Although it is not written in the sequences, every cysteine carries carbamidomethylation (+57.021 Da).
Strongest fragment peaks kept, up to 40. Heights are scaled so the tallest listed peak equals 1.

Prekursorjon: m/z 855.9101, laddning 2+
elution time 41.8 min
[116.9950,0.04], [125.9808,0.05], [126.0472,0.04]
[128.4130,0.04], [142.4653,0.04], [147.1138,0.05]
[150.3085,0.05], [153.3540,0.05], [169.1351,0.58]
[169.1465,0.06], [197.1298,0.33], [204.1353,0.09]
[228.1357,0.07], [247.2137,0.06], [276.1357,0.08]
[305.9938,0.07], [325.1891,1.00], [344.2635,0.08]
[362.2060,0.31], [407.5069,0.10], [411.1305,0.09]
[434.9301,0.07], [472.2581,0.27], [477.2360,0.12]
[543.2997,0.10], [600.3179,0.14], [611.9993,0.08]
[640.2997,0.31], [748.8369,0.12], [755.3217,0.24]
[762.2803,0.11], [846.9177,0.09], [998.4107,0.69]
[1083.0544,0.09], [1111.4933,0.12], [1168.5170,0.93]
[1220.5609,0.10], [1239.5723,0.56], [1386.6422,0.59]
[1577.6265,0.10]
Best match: PVQFAGINEDYDGTGK
Assignment confidence: near certain, 99%
Calculated monoisotopic mass: 1709.7897 Da
Precursor mass error: +9.3 ppm
Matched intensity: 83%
From protein: Solute carrier organic anion transporter family member 6A1 (SLCO6A1, Q86UG4)
Residues: 479-494
Taxon: Homo sapiens
Residues whose order the peaks leave open: P1-V2, N8-E9, G13-T14
Ion assignments: 147.1138 -> y(1), 169.1351 -> a(2), 197.1298 -> b(2), 204.1353 -> y(2), 228.1357 -> int(VQ), 276.1357 -> int(QF), 325.1891 -> b(3), 362.2060 -> y(4), 472.2581 -> b(4), 477.2360 -> y(5), 543.2997 -> b(5), 600.3179 -> b(6), 640.2997 -> y(6), 748.8369 -> y(14)-H2O(2+), 755.3217 -> y(7), 998.4107 -> y(9), 1111.4933 -> y(10), 1168.5170 -> y(11), 1239.5723 -> y(12), 1386.6422 -> y(13)

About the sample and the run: The sample analysed here came from Homo sapiens. Fragmented by HCD.